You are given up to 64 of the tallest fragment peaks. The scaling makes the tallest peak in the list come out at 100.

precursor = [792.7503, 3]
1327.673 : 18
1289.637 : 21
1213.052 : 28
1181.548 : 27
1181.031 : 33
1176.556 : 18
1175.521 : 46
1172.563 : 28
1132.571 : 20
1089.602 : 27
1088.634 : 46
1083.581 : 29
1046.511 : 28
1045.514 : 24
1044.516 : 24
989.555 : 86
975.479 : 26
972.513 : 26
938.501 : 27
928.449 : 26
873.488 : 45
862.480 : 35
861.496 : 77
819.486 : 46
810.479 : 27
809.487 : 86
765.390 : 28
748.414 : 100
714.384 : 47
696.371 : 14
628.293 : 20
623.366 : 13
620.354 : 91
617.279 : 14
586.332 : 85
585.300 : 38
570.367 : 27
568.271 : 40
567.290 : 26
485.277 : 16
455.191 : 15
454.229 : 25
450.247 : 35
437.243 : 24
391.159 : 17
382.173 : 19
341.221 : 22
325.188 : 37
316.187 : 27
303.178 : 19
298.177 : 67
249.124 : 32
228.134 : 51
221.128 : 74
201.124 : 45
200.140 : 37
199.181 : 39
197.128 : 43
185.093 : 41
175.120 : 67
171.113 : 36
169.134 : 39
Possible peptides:
1. QASANIFQDAELVQIQGLFQR	99%
Mods: none
Share of listed intensity explained: 30%
Protein match: Arginine vasopressin-induced protein 1 (Avpi1, Q9D7H4)
Organism: Mus musculus
Residues whose order the peaks leave open: Q1-I6, F7-L12, G17-L18
Annotated peaks: y1 (175.120), y2 (303.178), int(LVQ) (341.221), int(FQD) (391.159), y3 (450.247), b5-NH3 (455.191), b6-H2O (567.290), b6-NH3 (568.271), b6 (585.300), y5 (620.354), y6 (748.414), y7 (861.496), y8 (989.555), y9 (1088.634)

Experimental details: Organism of origin: Mus musculus. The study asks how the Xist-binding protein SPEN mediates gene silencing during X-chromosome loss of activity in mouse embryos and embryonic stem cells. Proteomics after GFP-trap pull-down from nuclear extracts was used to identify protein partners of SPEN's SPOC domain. Sample conditions: material: nuclear extract; extract: GFP-trap immunoprecipitate. Digestion of the proteins employed trypsin. The instrument in this experiment was Q Exactive HF-X; ions were fragmented by HCD.